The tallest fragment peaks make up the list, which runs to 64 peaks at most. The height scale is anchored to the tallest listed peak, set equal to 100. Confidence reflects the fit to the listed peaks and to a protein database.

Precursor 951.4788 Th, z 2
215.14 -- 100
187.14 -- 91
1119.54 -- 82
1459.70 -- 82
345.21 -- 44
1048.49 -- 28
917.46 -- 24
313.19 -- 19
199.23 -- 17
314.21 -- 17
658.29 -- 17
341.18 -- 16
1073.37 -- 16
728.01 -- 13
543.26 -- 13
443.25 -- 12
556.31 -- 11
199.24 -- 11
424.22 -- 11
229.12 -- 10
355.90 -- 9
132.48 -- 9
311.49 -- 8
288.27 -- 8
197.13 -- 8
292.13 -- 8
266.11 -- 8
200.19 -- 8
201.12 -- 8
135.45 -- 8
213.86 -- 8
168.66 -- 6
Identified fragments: 345.21 [y3], 917.46 [y8], 1048.49 [y9], 1119.54 [y10], 1459.70 [y14], 215.14 [b2], 314.21 [b3], 443.25 [b4], 556.31 [y5-H2O], 197.13 [b2-H2O], 187.14 [a2], 201.12 [VE-CO internal], 229.12 [VE internal], 341.18 [PSGV internal], 543.26 [PSGVAM internal]
Proposed peptide: TIVEPSGVAMDIDQTPTK 90%
PTMs: none; Precursor mass error: -1.1 ppm; Explained intensity: 75%; Backbone bonds with an ion: 7 of 17; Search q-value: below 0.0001; Precursor neutral mass: 1900.943 Da

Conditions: Biological source: Schistosoma mansoni. The sample: material: esophageal fragment of adult worm; time: adult, 45 days after mouse infection. For digestion, trypsin was used. MS/MS acquired on Q Exactive HF.